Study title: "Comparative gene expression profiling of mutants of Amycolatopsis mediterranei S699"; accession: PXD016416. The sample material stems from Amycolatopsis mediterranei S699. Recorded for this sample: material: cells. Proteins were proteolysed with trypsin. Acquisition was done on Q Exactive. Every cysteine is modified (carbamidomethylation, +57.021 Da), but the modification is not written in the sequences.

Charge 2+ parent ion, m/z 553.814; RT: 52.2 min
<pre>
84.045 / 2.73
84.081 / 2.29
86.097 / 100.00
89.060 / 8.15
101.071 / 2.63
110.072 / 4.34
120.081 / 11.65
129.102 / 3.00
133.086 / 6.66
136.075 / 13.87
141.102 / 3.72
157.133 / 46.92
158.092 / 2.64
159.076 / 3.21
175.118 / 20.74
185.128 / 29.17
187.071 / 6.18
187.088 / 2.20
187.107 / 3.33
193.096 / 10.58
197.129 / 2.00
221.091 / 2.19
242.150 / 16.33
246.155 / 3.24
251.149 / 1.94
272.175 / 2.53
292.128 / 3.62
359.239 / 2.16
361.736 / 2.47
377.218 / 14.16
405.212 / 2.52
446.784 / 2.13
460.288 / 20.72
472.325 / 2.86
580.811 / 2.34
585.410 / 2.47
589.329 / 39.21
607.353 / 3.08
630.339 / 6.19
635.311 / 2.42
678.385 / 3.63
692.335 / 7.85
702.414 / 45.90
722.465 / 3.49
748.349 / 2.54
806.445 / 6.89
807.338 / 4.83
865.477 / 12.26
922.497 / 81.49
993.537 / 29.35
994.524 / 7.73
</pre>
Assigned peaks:
- 84.05: Imm-E-H2O
- 86.10: Imm-L/I
- 136.08: Imm-Y
- 157.13: a(2)+
- 158.09: y(1)-NH3+
- 175.12: y(1)+
- 185.13: b(2)+
- 193.10: internal-GY-CO
- 221.09: internal-GY
- 242.15: b(3)+
- 246.16: y(2)+
- 292.13: internal-AGY
- 359.24: y(3)+
- 377.22: a(4)+
- 405.21: b(4)+
- 460.29: y(4)+
- 589.33: y(5)+
- 702.41: y(6)+
- 865.48: y(7)+
- 922.50: y(8)+
- 993.54: y(9)+
Call: LAGYLETLAR
Match probability: 99%
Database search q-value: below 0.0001 | Protein match: Adenosylcobinamide kinase (RAM_36155, A0A9R0UC99) | Residues: 21-30